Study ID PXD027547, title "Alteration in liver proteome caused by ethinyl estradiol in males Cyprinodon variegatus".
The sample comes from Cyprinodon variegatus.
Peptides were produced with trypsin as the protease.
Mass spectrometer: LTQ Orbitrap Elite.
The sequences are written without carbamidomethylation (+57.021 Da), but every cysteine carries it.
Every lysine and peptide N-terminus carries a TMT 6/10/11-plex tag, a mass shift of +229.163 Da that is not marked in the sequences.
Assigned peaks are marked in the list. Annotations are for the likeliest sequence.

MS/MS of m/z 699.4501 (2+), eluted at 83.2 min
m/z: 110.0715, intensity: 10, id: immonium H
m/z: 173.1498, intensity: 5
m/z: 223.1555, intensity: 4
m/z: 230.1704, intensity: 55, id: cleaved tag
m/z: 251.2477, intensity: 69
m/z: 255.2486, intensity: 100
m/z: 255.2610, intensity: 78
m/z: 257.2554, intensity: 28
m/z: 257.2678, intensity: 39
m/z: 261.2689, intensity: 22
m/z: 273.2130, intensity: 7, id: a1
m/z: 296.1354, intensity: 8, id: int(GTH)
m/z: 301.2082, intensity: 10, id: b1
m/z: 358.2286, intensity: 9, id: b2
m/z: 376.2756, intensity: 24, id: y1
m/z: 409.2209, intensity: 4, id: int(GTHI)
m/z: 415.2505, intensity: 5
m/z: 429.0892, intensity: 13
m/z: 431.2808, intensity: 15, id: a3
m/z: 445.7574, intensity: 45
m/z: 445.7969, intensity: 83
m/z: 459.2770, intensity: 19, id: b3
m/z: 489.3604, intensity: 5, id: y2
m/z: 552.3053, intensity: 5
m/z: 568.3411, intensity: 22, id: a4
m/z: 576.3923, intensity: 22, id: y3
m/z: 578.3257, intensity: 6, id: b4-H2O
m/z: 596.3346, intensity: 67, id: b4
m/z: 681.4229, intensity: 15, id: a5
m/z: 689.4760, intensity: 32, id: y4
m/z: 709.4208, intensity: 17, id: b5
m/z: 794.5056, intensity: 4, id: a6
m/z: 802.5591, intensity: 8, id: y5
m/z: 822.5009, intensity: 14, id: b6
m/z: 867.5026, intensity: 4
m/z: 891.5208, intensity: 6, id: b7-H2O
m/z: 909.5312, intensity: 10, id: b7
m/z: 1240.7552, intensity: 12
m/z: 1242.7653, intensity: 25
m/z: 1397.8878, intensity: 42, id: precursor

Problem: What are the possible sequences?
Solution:
1) AGTHILSIK [99%]

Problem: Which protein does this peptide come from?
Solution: Pyruvate carboxylase (A0A3Q2FYH2), residues 734 to 742 (shared; other genes: 1).